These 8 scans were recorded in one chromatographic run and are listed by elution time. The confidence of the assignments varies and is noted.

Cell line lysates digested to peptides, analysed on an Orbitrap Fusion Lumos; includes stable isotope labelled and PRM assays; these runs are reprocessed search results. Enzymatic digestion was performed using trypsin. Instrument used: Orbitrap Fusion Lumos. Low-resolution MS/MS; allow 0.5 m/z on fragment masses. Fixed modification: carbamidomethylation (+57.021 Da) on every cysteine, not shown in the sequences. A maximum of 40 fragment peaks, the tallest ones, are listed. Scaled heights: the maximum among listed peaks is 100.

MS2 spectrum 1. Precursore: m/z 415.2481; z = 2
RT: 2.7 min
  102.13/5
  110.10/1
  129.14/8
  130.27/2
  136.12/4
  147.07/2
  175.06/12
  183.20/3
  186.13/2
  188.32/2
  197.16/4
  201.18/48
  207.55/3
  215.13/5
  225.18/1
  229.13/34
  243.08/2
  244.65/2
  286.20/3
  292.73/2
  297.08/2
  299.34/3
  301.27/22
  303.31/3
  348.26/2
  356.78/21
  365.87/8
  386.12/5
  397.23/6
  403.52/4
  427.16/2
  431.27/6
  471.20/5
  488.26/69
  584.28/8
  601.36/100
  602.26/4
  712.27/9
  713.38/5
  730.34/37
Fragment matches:
mz,ion
601.36,y5
488.26,y4
201.18,a2
730.34,y6
229.13,b2
301.27,y5^2+
356.78,y6-18^2+
175.06,y1
712.27,y6-18
365.87,y6^2+
584.28,y5-17
431.27,y3
471.20,y4-17
602.26,y5 isotope
303.31,y2
286.20,y2-17
244.65,y4^2+
Best candidate: VEIGQKR, low, 45% / VELGQKR, low, 45%

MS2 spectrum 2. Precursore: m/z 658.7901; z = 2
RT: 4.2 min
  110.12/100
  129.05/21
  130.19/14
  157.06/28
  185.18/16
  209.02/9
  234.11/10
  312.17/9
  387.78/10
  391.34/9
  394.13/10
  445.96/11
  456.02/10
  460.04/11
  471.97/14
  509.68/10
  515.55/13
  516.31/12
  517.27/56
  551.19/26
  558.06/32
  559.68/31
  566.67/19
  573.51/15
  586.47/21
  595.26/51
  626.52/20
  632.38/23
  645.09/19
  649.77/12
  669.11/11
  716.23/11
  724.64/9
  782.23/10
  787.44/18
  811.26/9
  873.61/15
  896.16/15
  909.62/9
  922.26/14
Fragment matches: nothing assigned
Best candidate: no reliable match

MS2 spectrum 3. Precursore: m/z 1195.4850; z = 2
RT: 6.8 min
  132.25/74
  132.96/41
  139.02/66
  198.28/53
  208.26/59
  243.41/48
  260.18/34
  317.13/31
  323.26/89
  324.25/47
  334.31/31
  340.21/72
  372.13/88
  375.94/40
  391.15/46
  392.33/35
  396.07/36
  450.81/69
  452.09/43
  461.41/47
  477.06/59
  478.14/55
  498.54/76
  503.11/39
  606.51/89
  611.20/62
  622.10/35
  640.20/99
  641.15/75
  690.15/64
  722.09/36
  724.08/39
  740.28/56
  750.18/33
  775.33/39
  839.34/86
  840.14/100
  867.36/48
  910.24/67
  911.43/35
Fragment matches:
mz,ion
640.20,y5
340.21,b3
910.24,y8
477.06,y4
622.10,y5-18
911.43,y8 isotope
260.18,y2
317.13,y3
Best candidate: QPNQCTQCSCSEGNVYCGLK, fairly high, 90%

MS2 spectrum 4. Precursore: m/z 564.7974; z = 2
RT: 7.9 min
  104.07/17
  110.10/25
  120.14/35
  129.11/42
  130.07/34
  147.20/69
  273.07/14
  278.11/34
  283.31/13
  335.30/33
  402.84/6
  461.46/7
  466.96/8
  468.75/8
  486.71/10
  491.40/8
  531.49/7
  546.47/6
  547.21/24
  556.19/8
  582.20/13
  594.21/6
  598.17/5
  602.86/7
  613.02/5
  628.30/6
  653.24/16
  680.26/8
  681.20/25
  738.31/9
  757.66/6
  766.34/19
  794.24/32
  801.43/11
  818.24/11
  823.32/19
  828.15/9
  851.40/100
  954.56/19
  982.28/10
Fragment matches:
mz,ion
851.40,b7
147.20,y1
129.11,y1-18
278.11,y2
335.30,y3
794.24,b6
681.20,b5
547.21,y5
766.34,a6
823.32,a7
104.07,immonium M
653.24,a5
582.20,b4
801.43,y7-17
818.24,y7
982.28,b8
491.40,y8^2+
466.96,b3
Best candidate: FYRDVLGMK, high, 99%

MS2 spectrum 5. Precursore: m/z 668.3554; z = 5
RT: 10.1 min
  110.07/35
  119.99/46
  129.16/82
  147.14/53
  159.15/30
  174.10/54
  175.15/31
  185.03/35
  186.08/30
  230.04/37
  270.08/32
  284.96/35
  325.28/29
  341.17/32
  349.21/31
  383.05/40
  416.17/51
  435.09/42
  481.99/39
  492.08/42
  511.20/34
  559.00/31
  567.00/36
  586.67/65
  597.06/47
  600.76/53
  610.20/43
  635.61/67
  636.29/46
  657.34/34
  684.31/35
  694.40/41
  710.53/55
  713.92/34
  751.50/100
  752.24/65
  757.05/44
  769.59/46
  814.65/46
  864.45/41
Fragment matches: nothing assigned
Best candidate: no confident match

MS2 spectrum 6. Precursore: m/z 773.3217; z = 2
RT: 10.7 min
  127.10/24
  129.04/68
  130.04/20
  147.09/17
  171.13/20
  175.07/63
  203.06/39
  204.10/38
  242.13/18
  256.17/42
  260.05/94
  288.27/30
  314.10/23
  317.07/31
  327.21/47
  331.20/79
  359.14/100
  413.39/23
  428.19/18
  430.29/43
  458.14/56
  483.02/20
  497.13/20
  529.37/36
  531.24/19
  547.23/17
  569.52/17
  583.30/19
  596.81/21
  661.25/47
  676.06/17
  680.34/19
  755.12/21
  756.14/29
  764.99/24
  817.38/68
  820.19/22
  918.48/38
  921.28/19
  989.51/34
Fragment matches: nothing assigned
Best candidate: no confident match

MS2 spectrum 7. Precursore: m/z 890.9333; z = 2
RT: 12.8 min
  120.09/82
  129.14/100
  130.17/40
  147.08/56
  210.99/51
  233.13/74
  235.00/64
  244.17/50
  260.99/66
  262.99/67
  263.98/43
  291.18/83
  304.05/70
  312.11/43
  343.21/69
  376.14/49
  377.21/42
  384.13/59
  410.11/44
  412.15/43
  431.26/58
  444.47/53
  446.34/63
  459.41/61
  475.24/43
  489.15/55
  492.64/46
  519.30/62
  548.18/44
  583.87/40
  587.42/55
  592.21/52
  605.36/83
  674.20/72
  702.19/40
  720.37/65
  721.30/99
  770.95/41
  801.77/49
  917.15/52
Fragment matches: nothing assigned
Best candidate: unknown

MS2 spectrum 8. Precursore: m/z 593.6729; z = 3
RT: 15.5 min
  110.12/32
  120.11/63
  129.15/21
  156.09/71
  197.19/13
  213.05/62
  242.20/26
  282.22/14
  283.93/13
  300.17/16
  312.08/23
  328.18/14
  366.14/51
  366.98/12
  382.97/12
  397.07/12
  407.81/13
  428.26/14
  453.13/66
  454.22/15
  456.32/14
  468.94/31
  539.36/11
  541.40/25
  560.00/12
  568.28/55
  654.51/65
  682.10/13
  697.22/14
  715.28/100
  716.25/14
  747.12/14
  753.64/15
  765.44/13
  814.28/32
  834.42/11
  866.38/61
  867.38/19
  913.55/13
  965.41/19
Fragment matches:
mz,ion
715.28,y6
156.09,y1
453.13,y4
654.51,b6
120.11,immonium F
866.38,b8
568.28,y5
366.14,y3
110.12,immonium H
814.28,y7
242.20,b2
541.40,b5
867.38,b8 isotope
965.41,b9
454.22,y4 isotope
328.18,b6^2+
697.22,y6-18
747.12,b14-18^2+
716.25,y6 isotope
428.26,b4
407.81,y7^2+
913.55,y8
366.98,y3 isotope
Best candidate: LKVSILPDVVFDSPLH, high, 99%